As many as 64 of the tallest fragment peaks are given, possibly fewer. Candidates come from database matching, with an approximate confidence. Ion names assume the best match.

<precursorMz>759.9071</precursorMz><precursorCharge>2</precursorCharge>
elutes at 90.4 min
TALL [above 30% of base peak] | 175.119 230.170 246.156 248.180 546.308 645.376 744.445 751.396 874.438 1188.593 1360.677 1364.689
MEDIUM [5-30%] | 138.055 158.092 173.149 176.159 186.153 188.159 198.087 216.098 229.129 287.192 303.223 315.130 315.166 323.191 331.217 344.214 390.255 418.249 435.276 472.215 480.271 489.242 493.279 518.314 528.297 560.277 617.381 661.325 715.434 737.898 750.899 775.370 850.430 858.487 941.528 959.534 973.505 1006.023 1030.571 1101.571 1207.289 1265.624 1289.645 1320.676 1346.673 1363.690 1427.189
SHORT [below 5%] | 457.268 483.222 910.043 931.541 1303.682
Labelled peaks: 175.119 (y1), 246.156 (y2), 489.242 (y4), 560.277 (y5), 661.325 (y6), 775.370 (y7), 874.438 (y8), 973.505 (y9), 1101.571 (y10), 1188.593 (y11), 331.217 (b1), 418.249 (b2), 546.308 (b3), 645.376 (b4), 744.445 (b5), 858.487 (b6), 959.534 (b7), 1030.571 (b8), 158.092 (y1-NH3), 229.129 (y2-NH3), 472.215 (y4-NH3), 528.297 (b3-H2O), 941.528 (b7-H2O), 303.223 (a1), 390.255 (a2), 518.314 (a3), 617.381 (a4), 931.541 (a7), 750.899 (precursor-H2O++), 751.396 (precursor-NH3++), 198.087 (int. SQ-H2O), 216.098 (int. SQ), 315.130 (int. ANE), 315.166 (int. SQV), 230.170 (whole tag)
Match: (tmt)-TSQVVNTANEAR (prob. 0.99)
PTMs: a TMT 6/10/11-plex tag on the N-terminus; Theoretical neutral mass: 1517.8001 Da; Matched intensity: 66%; Cleavages seen: 10 of 11; Source protein: Inter-alpha-trypsin inhibitor heavy chain H1 (ITIH1, P19827); Protein positions: 72-83; Termini: one end was not made by the enzyme; Residues whose order the peaks leave open: N9-E10

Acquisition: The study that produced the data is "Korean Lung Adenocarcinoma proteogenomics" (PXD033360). Organism: Homo sapiens. Digestion was done with trypsin. Measured on Q Exactive (HCD).